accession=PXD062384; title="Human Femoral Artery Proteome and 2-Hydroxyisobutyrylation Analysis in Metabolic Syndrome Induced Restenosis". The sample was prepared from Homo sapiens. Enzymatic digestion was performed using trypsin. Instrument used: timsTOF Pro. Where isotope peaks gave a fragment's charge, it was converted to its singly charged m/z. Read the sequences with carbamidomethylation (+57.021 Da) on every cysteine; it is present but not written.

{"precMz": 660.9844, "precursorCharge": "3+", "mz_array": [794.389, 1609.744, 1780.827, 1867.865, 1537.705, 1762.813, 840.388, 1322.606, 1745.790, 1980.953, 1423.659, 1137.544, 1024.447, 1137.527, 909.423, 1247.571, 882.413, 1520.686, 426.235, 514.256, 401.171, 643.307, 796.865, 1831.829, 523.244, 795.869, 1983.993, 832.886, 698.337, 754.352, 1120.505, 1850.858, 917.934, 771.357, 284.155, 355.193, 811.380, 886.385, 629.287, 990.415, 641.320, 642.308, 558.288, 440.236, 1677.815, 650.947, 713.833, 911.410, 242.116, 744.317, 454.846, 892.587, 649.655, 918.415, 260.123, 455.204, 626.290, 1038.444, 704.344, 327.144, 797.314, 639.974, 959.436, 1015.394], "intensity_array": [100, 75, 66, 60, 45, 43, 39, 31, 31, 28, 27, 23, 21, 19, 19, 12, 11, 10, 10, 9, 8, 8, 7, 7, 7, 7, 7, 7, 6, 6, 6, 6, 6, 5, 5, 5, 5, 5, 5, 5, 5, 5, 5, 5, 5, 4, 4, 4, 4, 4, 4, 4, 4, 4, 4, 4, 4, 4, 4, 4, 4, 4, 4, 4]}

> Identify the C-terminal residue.
Arginine (R).

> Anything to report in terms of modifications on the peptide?
None to report.

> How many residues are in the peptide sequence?
A total of 18 residues.

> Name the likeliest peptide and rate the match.
LSTAANTGQIDDPQEQHR
Probability: 99%

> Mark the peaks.
260.123 -> int STA, 355.193 -> b4-H2O, 426.235 -> b5-H2O, 440.236 -> y3, 455.204 -> y7++, 558.288 -> b6, 641.320 -> b7-H2O, 642.308 -> b7-NH3, 698.337 -> b8-H2O, 794.389 -> y6, 795.869 -> y14-H2O++, 840.388 -> y15++, 882.413 -> y16-NH3++, 909.423 -> y7, 1024.447 -> y8, 1120.505 -> y9-NH3, 1137.527 -> y9, 1247.571 -> y10-H2O, 1322.606 -> y11, 1423.659 -> y12, 1520.686 -> y13-NH3, 1537.705 -> y13, 1762.813 -> y16-H2O, 1780.827 -> y16, 1850.858 -> y17-NH3, 1867.865 -> y17